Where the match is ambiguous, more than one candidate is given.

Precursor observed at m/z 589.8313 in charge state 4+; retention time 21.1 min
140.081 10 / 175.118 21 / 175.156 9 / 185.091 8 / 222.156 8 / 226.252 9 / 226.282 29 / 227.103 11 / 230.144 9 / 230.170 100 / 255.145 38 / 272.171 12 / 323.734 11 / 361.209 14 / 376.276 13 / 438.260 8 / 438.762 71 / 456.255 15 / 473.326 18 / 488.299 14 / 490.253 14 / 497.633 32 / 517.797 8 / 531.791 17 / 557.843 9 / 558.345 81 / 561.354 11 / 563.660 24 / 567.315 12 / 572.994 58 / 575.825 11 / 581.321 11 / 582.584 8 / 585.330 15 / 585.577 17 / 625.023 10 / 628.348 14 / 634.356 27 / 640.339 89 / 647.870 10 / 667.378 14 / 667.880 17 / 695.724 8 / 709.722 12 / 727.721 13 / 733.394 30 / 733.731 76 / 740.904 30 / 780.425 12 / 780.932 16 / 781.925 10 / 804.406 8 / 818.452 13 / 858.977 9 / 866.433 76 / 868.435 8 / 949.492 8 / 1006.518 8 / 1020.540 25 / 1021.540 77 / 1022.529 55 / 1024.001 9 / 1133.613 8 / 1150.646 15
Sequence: (+229.16)-SK(+229.16)SDGEAK(+229.16)PEPSPSPR
Match confidence: 99%
Theoretical neutral mass: 2355.3003 Da
Precursor mass error: -1.8 ppm
Share of listed intensity explained: 52%
Backbone bonds with an ion: 8 of 15
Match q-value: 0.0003
Protein's organism: Homo sapiens
Measured neutral mass: 2355.296 Da
Order not shown by the fragments: S1-D4, G5-E6, P9-E10, P11-S12, P13-S14
Peak assignments:
* 230.170 = tag ion
* 640.339 = y6
* 558.345 = EAK(+229.16) internal
* 866.433 = y8
* 438.762 = b4^2+
* 572.994 = b10^3+
* 255.145 = y2-17
* 497.633 = b8^3+
* 740.904 = y12^2+
* 634.356 = b12^3+
* 175.118 = y1
* 531.791 = b6^2+
* 585.577 = prec-17^4+
* 456.255 = y4
* 585.330 = prec-18^4+
* 272.171 = y2
* 567.315 = b7^2+
* 227.103 = PE internal
* 647.870 = y10^2+
* 858.977 = b10^2+
* 185.091 = PS internal
* 695.724 = b14^3+
* 1133.613 = b7

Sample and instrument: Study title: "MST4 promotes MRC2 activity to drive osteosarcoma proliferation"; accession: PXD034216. The biological material was derived from Homo sapiens. Sample details: strain: SaOS-2; material: osteosarcoma cells; tmt mix: MST4 overexpression and empty vector control, three replicates each. Proteins were cut into peptides with trypsin. The instrument was Orbitrap Fusion, and the fragmentation method was HCD.